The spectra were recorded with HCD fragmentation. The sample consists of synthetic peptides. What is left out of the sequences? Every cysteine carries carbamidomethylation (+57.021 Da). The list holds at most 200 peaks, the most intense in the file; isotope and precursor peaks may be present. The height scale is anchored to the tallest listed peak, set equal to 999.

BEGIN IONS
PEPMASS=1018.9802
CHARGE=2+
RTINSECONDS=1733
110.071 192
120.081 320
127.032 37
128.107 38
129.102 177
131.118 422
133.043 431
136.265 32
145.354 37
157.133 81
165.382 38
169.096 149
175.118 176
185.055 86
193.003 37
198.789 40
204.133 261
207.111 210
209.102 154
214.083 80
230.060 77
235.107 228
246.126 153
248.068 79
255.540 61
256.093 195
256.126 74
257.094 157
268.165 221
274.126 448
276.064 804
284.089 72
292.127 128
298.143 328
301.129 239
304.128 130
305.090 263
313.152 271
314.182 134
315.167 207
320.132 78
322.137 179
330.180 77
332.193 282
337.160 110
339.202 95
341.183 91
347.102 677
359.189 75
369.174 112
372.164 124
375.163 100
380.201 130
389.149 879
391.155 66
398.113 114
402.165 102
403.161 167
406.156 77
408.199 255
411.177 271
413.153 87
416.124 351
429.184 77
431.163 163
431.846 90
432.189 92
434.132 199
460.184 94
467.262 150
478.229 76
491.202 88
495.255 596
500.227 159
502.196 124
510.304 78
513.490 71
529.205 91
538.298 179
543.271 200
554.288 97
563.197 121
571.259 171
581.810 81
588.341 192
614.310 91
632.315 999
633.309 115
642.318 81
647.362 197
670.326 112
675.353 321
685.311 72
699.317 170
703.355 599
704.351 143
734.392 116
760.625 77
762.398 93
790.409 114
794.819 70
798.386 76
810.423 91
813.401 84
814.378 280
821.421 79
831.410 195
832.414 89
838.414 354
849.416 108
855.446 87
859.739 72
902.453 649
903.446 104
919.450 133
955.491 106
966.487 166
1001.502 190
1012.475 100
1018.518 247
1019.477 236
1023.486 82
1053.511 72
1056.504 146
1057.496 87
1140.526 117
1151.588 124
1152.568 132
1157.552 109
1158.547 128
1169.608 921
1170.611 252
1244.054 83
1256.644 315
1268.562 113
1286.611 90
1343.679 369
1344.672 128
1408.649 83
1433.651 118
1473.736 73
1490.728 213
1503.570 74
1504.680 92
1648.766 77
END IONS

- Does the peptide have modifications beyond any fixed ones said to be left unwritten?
  No reportable modification.

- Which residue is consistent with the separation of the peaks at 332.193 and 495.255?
  The step is 163.062; tyrosine (Y) has residue mass 163.063 and matches it.

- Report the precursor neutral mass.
  2035.946 Da, which is the difference m/z − 1.00728 multiplied by 2.

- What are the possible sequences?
  LCDASFSSPAVAQAHYQGK
Probability correct: 99%
Competing matches: none in contention

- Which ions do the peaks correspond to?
  y_2 (204.133) | y_3 (332.193) | y_4 (495.255) | y_5 (632.315) | y_6 (703.355) | y_7 (831.410) | y_8 (902.453) | y_9 (1001.502) | y_11 (1169.608) | y_12 (1256.644) | y_13 (1343.679) | y_14 (1490.728) | b_2 (274.126) | b_3 (389.149) | b_4 (460.184) | y_1-H2O (129.102) | y_3-H2O (314.182) | y_3-NH3 (315.167) | y_4-NH3 (478.229) | y_7-NH3 (814.378) | y_11-NH3 (1152.568) | y_14-NH3 (1473.736) | b_5-H2O (529.205) | a_2 (246.126) | a_4 (432.189) | internal PAV (268.165) | internal SFS-H2O (304.128) | internal SFS (322.137) | internal QAH (337.160) | internal PAVA (339.202) | internal CDA (347.102) | internal AHY (372.164) | internal AQAH (408.199) | internal CDAS (434.132) | internal PAVAQ (467.262) | internal QAHY (500.227) | internal PAVAQA (538.298) | immonium H (110.071) | immonium F (120.081) | immonium C(cam) (133.043) | y_7 M+1 (832.414) | y_11 M+1 (1170.611) | y_13 M+1 (1344.672)

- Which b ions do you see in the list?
  b2, b3 and b4.